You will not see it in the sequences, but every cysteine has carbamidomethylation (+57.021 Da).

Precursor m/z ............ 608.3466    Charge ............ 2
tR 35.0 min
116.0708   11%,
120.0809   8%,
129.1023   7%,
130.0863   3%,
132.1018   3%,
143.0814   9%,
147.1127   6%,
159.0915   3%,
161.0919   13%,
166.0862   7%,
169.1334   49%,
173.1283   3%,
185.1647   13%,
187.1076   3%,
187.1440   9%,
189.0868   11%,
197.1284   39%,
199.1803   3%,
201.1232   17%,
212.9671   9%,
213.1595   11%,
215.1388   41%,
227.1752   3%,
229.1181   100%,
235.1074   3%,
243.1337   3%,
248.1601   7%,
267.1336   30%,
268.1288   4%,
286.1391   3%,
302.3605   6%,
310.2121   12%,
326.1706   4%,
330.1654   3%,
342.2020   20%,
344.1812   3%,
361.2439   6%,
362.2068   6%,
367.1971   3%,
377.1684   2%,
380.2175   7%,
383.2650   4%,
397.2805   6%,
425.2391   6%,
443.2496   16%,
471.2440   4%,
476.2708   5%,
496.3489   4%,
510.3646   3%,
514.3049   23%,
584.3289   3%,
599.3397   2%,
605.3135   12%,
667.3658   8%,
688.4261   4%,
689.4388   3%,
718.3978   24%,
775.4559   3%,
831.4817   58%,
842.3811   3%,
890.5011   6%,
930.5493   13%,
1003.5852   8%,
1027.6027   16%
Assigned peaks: 147.1127 y1, 248.1601 y2, 361.2439 y3, 476.2708 y4, 605.3135 y5, 718.3978 y6, 831.4817 y7, 930.5493 y8, 1027.6027 y9, 514.3049 y9(2+), 189.0868 b2, 286.1391 b3, 129.1023 y1-H2O, 130.0863 y1-NH3, 268.1288 b3-H2O, 367.1971 b4-H2O, 161.0919 a2, 599.3397 prec-H2O(2+), 310.2121 int(PVL), 330.1654 int(DIT), 471.2440 int(LLED), 667.3658 int(PVLLED)
Call: STPVLLEDITK (firm, 99%)
Chemical formula: C54H94N12O19
Calculated mass: 1214.6758 Da
Precursor error: +2.3 ppm
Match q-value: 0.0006
Measured neutral mass: 1214.679 Da
Specificity: one end was not made by the enzyme

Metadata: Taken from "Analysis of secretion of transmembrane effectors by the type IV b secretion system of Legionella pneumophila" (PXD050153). Organism: Legionella pneumophila. Digestion was done with trypsin. Fragmentation: HCD; instrument: Q Exactive.